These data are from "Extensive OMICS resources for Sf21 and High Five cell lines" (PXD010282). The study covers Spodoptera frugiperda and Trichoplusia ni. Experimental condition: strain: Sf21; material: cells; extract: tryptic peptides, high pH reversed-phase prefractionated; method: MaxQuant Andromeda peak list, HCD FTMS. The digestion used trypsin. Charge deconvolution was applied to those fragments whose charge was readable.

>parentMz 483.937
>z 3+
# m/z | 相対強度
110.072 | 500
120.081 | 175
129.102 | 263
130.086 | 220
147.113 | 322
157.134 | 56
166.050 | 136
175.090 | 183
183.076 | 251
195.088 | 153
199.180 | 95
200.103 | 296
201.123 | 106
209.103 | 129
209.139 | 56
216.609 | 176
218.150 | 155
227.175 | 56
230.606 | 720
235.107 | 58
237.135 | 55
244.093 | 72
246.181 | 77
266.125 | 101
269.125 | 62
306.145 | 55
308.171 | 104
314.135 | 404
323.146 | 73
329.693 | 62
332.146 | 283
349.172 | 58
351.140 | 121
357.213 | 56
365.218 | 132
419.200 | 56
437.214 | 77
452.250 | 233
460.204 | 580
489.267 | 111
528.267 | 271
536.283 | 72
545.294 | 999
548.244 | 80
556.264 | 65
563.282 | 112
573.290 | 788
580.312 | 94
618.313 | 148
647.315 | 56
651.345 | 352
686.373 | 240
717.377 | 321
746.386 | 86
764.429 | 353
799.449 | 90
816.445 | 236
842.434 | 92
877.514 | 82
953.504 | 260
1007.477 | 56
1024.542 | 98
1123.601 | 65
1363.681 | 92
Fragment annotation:
ion	m/z
y1	147.113
y2	218.150
y3	365.218
y4	452.250
y5	580.312
y6	651.345
y7	764.429
y8	877.514
b2	195.088
b3	332.146
b4	460.204
b4^2	230.606
b5	573.290
b6	686.373
y1-H2O	129.102
y1-NH3	130.086
y2-NH3	201.123
y5-NH3	563.282
b3-H2O	314.135
b5-NH3	556.264
a5	545.294
int. II-CO	199.180
int. AQ	200.103
int. II	227.175
int. SF	235.107
int. HQ	266.125
int. SFA	306.145
int. GHQ	323.146
imm(H)	110.072
imm(F)	120.081
Putative peptide: HGHQIILAQSFAK, probability 99%
PTMs: none
Elemental formula: C66H104N20O17
Calculated monoisotopic mass: 1448.7888 Da
Intensity explained: 67%
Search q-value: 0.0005
Order taken from the database: H1-G2